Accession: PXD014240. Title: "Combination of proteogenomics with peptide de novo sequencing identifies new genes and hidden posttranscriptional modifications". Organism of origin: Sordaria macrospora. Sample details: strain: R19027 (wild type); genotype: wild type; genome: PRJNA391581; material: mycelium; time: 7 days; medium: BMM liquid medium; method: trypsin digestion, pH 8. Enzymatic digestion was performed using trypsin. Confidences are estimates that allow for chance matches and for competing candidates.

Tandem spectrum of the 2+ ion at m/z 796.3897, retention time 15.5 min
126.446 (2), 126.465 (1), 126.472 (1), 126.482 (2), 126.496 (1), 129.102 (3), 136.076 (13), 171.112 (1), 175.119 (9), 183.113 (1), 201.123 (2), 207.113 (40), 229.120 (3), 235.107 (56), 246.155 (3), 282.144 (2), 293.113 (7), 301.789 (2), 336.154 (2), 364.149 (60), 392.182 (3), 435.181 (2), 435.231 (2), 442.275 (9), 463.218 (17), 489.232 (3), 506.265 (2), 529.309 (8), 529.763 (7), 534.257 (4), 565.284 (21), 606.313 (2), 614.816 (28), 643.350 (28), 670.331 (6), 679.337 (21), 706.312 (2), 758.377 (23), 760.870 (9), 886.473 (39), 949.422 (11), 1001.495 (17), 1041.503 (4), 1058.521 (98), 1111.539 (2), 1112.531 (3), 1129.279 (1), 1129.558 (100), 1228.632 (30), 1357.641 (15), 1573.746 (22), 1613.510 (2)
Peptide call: AYEVAGDKDNSPVAR
Probability: 99%
Elemental formula: C67H106N20O25
Error: +0.7 ppm
Bonds covered: 13 of 14
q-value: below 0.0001
Protein: Curved DNA-binding protein (SMACR_01860, A0A8S8ZYR5)
Taxon: Sordaria macrospora
Precursor neutral mass: 1590.765 Da
Annotated peaks: {"136.076": "imm(Y)", "171.112": "internal-VA", "175.119": "y1", "201.123": "internal-EV-CO", "207.113": "a2", "229.120": "internal-EV", "235.107": "b2", "246.155": "y2", "293.113": "internal-YE", "336.154": "a3", "364.149": "b3", "392.182": "internal-YEV", "435.231": "y8-NH3(2+)", "442.275": "y4", "463.218": "b4", "529.309": "y5", "529.763": "y10(2+)", "534.257": "b5", "565.284": "y11(2+)", "614.816": "y12(2+)", "643.350": "y6", "670.331": "y13-H2O(2+)", "679.337": "y13(2+)", "758.377": "y7", "760.870": "y14(2+)", "886.473": "y8", "949.422": "b9", "1001.495": "y9", "1041.503": "y10-NH3", "1058.521": "y10", "1111.539": "y11-H2O", "1112.531": "y11-NH3", "1129.558": "y11", "1228.632": "y12"}